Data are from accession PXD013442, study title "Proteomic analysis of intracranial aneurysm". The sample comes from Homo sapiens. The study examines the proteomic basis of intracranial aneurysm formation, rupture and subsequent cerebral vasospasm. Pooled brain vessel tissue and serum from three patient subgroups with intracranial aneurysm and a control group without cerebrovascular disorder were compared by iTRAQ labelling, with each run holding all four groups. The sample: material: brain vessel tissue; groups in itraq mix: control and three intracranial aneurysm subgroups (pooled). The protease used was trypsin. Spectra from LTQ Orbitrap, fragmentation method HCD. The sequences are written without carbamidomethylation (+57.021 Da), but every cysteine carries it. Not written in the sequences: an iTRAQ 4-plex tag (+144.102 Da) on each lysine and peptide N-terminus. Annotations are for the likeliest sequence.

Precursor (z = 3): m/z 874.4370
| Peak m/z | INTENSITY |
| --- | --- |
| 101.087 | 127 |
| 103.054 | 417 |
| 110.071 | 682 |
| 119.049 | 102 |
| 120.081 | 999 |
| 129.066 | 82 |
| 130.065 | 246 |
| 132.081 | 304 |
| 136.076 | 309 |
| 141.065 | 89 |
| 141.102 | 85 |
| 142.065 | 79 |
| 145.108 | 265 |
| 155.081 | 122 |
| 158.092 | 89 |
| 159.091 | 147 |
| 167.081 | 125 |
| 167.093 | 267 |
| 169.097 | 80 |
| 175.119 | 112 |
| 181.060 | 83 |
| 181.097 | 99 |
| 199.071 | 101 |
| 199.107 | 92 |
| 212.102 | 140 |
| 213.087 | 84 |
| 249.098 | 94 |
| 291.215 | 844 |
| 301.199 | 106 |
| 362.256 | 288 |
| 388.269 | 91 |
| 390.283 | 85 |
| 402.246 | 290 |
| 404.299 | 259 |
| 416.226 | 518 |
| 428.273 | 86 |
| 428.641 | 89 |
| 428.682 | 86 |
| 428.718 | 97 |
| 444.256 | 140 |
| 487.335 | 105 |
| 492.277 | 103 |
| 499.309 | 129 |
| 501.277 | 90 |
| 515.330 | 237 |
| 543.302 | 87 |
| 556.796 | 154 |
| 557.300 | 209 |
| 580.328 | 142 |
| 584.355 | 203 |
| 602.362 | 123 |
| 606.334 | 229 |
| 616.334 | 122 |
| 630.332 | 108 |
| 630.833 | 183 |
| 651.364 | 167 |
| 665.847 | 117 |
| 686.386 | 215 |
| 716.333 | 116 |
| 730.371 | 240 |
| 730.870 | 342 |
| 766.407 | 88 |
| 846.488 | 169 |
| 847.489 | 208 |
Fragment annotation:
175.119 y1 +R
416.226 y4 +SGP
716.333 y7 +AND
402.246 b3 +SLG
515.330 b4 +I
602.362 b5 +S
846.488 b7 +PF
492.277 b8++ +H
556.796 b9++ +E
630.332 b10++ +F
665.847 b11++ +A
730.371 b12++ +E
158.092 y1-NH3
584.355 b5-H2O
487.335 a4
110.071 immonium H
120.081 immonium F
145.108 cleaved tag
557.300 b9++ iso1
730.870 b12++ iso1
Top hit: SLGISPFHEFAEVVFTANDSGPR (0.99)
Molecular formula: C116[13C]3H177N30[15N]O36; Calculated mass: 2620.3044 Da; Precursor mass error: -5.8 ppm; Backbone bonds with an ion: 12 of 22; From protein: Transthyretin (TTR, O46375); Species: Bos taurus; Order taken from the database: S1-G3, P6-F7, V13-T16, A17-D19, S20-P22